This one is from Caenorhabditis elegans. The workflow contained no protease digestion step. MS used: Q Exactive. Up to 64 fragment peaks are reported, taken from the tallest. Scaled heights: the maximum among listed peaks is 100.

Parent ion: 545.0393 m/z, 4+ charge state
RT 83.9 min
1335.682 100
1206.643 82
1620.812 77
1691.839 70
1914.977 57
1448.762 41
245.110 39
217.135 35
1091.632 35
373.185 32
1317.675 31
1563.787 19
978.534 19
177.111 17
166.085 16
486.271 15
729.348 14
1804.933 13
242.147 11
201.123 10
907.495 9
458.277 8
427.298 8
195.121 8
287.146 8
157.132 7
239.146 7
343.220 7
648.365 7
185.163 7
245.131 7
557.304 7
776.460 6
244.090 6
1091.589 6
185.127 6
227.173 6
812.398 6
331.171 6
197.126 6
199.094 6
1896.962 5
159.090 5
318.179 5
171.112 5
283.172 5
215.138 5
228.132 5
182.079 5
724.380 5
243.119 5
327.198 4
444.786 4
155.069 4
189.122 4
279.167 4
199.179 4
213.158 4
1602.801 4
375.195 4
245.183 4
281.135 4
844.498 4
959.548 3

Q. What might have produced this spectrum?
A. MIQIAGDLEDLAMKFKKPE [0.99]

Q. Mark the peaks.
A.
1335.682: y11
1206.643: y10
1620.812: y14
1691.839: y15
1914.977: y17-H2O
1448.762: y12
245.110: y2
217.135: a2
1091.632: y9
373.185: b3
1317.675: y11-H2O
1563.787: y13
978.534: y8
486.271: b4
729.348: b7
1804.933: b16
242.147: y4-H2O++
907.495: y7
458.277: a4
157.132: internal IA-CO
648.365: y5
245.131: b2
557.304: b5
776.460: y6
244.090: internal AGD
185.127: internal IA
1602.801: y14-H2O

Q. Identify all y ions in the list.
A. y2, y5, y6, y7, y8, y9, y10, y11, y12, y13, y14 and y15.

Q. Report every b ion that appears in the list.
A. b2, b3, b4, b5, b7 and b16.